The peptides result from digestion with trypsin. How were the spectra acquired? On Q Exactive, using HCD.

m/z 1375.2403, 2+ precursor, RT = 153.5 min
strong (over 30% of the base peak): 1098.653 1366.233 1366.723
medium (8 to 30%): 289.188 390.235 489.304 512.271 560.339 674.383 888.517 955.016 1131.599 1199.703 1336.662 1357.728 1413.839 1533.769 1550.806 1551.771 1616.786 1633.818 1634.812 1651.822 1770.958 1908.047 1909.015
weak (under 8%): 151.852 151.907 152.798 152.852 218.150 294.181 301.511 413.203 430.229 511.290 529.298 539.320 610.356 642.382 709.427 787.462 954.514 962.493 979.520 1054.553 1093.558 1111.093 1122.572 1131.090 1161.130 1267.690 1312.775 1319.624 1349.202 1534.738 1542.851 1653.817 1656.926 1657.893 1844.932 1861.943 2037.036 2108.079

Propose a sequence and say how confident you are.
QSTLVIAEHNNETLTPITLNAVTAAK
Match confidence: 0.99

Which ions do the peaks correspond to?
218.15: y2; 289.19: y3; 390.24: y4; 413.20: b4-17; 430.23: b4; 489.30: y5; 511.29: b5-18; 512.27: b5-17; 529.30: b5; 539.32: internal-PITLN; 560.34: y6; 610.36: internal-PITLNA; 642.38: b6; 674.38: y7; 787.46: y8; 888.52: y9; 954.51: y18(2+); 955.02: y18(2+) isotope; 962.49: b9-17; 979.52: b9; 1054.55: y20(2+); 1093.56: b10; 1098.65: y11; 1111.09: y21(2+); 1122.57: b21-17(2+); 1131.09: b21(2+); 1131.60: b21(2+) isotope; 1199.70: y12; 1267.69: y24(2+); 1312.78: y13; 1319.62: b12-17; 1336.66: b12; 1366.23: p-18(2+); 1366.72: p-17(2+); 1413.84: y14; 1533.77: b14-17; 1542.85: y15; 1550.81: b14; 1633.82: b15-18; 1634.81: b15-17; 1651.82: b15; 1656.93: y16; 1770.96: y17; 1844.93: b17-17; 1861.94: b17; 1908.05: y18; 2037.04: y19; 2108.08: y20